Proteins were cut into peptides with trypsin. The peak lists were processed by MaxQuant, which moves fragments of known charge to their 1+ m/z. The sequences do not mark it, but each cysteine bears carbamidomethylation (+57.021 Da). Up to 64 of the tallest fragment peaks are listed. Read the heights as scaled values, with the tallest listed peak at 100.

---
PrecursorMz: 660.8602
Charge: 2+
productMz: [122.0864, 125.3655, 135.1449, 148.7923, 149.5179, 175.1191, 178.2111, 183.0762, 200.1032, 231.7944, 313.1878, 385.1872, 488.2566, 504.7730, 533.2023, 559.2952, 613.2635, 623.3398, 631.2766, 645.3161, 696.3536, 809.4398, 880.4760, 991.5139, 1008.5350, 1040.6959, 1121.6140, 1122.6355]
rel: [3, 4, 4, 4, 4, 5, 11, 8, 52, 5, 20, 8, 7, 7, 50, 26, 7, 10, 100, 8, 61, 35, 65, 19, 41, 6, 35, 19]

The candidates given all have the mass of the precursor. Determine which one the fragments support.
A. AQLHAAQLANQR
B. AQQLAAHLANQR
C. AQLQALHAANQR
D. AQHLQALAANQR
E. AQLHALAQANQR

Answer: C
Number of matched b and y ions: 7 for A, 6 for B, 11 for C, 5 for D and 7 for E.

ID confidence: very strong, 99%
Peak annotations:
175.1191: y1
183.0762: b2-NH3
200.1032: b2
313.1878: b3
488.2566: y4
504.7730: y9++
559.2952: y5
696.3536: y6
809.4398: y7
880.4760: y8
991.5139: y9-NH3
1008.5350: y9
1121.6140: y10